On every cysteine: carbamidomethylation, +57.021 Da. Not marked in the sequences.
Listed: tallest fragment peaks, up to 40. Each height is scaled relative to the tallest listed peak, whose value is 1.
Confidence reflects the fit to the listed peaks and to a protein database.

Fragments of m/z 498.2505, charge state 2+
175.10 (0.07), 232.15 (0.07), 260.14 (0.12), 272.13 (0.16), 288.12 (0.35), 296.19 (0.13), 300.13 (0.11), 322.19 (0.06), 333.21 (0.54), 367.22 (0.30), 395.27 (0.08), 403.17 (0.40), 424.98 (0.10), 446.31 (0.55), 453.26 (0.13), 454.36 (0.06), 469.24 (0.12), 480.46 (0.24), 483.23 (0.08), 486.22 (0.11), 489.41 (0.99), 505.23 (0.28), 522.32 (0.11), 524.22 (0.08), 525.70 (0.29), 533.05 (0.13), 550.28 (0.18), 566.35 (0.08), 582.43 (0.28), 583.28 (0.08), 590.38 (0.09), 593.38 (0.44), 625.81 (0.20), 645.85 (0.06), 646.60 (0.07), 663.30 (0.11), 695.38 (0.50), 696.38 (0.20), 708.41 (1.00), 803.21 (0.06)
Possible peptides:
1) (+26.02)-FNDFITGR (85%)
Precursor error: -0.8 ppm | Protein: 6,7-dimethyl-8-ribityllumazine synthase (ribH, A6QHU9) | Position in protein: 21-28 | Organism: Staphylococcus aureus | Neutral mass: 994.486 Da | Residues whose order the peaks leave open: F1-N2
Matched peaks:
175.10: y1
232.15: y2
260.14: a2
288.12: b2
333.21: y3
403.17: b3
446.31: y4
489.41: precursor-H2O++
550.28: b4
593.38: y5
663.30: b5
708.41: y6

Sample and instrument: The sample was taken from Staphylococcus aureus subsp. aureus str. Newman. Cleaved with trypsin. MS/MS fragmentation: CID. Low-resolution MS/MS; allow 0.5 m/z on fragment masses.